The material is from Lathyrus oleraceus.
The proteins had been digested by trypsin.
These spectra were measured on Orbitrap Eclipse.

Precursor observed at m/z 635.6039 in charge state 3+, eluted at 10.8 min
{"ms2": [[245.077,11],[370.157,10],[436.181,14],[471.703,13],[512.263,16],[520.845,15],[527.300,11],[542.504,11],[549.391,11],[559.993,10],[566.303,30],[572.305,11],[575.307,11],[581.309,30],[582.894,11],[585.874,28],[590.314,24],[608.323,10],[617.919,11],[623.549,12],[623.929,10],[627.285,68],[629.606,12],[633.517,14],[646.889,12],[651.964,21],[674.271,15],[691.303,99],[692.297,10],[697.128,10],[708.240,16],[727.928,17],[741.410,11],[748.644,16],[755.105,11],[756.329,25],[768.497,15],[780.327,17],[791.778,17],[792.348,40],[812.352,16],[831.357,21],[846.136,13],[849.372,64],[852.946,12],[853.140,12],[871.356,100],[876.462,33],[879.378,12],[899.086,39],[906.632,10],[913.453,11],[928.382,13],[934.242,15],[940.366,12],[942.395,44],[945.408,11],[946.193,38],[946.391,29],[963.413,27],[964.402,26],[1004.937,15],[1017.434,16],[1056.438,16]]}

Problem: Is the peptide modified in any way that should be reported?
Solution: No, none to report.

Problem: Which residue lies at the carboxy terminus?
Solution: Glutamate, i.e. E.

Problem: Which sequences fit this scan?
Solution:
- GRSPNDEDANGTGSRENE [99%]

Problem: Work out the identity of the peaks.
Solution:
b8 871.356
y6 691.303
b6 627.285
y8 849.372
b9 942.395
y7 792.348
y9-NH3 946.391
y9 963.413
b7 756.329
y8-H2O 831.357
b10 1056.438
b5 512.263
y10-NH3 1017.434
y6-NH3 674.271
b8^2+ 436.181
b9^2+ 471.703
prec-H2O^3+ 629.606
b17^2+ 879.378
y9-H2O 945.408
y2-NH3 245.077
b7-NH3^2+ 370.157

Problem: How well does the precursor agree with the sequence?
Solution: Error in ppm: +0.3 (calculated m/z 635.6037).

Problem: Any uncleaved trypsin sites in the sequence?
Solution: The sequence shows 2: after R2 and R15.

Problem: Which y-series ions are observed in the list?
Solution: y6, y7, y8 and y9.